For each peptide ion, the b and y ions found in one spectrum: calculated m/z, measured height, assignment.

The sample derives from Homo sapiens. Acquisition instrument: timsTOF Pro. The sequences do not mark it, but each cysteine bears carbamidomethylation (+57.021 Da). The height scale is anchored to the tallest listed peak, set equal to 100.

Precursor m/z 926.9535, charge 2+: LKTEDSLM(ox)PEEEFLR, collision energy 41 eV
-----
435.271:100 y3
587.304:78 b5
919.452:76 y7
472.277:71 b4
242.186:60 b2
1066.487:48 y8
822.399:47 y6
787.420:40 b7
288.203:31 y2
934.455:25 b8
343.234:22 b3
-----

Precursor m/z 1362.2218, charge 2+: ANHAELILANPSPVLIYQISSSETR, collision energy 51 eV
-----
579.273:100 y5
1047.558:89 b10
749.394:75 b7
636.310:69 b6
862.478:33 b8
933.515:20 b9
-----

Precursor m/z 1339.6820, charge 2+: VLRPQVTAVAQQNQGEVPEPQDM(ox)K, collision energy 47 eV
-----
860.382:100 y7
693.441:88 b6
369.261:75 b3
634.286:67 y5
1273.573:40 y11
1035.631:21 b10
-----

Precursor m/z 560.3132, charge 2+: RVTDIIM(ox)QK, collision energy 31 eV
-----
585.336:100 b5
275.171:99 y2
472.251:82 b4
698.420:75 b6
763.402:74 y6
845.455:67 b7
864.450:60 y7
535.291:37 y4
648.375:30 y5
422.207:27 y3
973.514:15 b8
-----

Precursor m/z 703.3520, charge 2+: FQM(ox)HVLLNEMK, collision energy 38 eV
-----
772.381:100 b6
747.407:93 y6
276.134:88 b2
278.153:86 y2
659.297:81 b5
423.170:80 b3
634.323:61 y5
407.196:55 y3
521.239:52 y4
560.229:52 b4
1128.551:45 b9
846.475:42 y7
983.534:42 y8
885.465:35 b7
1259.591:31 b10
1130.570:9 y9
999.508:8 b8
-----

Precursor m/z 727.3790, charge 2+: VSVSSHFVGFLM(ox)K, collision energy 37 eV
-----
407.232:100 y3
1047.526:91 b10
710.391:84 y6
1168.582:72 y10
294.148:66 y2
597.299:63 b6
460.240:61 b5
611.322:59 y5
1307.645:57 b12
1160.610:56 b11
900.457:51 b9
994.518:48 y8
1354.682:43 y12
843.436:39 b8
286.176:34 b3
744.367:33 b7
857.459:32 y7
1267.650:29 y11
554.301:13 y4
-----